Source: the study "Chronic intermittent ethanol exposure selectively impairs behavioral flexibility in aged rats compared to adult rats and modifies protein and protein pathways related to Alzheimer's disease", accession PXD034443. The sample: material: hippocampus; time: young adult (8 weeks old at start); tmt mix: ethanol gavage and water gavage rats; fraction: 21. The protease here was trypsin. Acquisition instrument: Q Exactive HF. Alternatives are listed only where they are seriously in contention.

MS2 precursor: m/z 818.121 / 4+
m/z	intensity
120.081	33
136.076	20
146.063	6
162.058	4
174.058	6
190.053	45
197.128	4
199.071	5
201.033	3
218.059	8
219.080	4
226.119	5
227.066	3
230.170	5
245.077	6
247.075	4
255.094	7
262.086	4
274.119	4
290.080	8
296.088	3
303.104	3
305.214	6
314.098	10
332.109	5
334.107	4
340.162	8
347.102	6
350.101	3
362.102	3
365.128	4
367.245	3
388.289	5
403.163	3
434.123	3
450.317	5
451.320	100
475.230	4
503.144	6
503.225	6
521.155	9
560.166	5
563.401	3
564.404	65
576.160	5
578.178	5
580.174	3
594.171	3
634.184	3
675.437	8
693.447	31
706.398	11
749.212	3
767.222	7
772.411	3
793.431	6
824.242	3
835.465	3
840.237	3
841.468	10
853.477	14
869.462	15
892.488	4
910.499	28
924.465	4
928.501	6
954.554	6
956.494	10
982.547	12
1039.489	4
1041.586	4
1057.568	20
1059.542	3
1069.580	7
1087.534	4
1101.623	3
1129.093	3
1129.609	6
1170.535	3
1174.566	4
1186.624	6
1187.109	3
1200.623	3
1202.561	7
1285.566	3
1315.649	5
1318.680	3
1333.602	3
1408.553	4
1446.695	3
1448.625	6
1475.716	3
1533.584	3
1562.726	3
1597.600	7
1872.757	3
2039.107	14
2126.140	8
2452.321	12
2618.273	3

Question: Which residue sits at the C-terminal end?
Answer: Lysine (K).

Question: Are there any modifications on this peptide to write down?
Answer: Yes, as follows: acetylation on the N-terminus, oxidation on M1, carbamidomethylation on C21 and a TMTpro tag on K24.

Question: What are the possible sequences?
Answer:
  [+42.0106]-M[+15.9949]EDSMDMDMSPLRPQNYLFGC[+57.0215]ELK[+304.2071], high

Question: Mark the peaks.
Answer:
120.081 → immonium F
136.076 → immonium Y
162.058 → a1
190.053 → b1
218.059 → internal GC[+57.0215]
219.080 → internal SM
226.119 → internal PQ
227.066 → internal ED-H2O
245.077 → internal ED
247.075 → internal MD
262.086 → internal C[+57.0215]E-CO
290.080 → internal C[+57.0215]E
305.214 → whole tag
314.098 → internal EDS-H2O
332.109 → internal EDS
334.107 → internal DSM
340.162 → internal PQN
347.102 → internal GC[+57.0215]E
362.102 → internal DMD
365.128 → internal FGC[+57.0215]
367.245 → internal PLR
403.163 → internal C[+57.0215]EL
434.123 → b3
451.320 → y1
503.144 → b4-H2O
503.225 → internal PQNY
521.155 → b4
564.404 → y2
634.184 → b5-H2O
675.437 → y3-H2O
693.447 → y3
706.398 → internal PLRPQN
749.212 → b6-H2O
767.222 → b6
835.465 → y4-H2O
853.477 → y4
892.488 → y5-H2O
910.499 → y5
1057.568 → y6
1129.093 → y16²⁺
1597.600 → b13
1872.757 → b16-CH4SO
2039.107 → y14
2126.140 → y15
2618.273 → y19

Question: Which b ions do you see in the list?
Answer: b1, b3, b4, b6 and b13.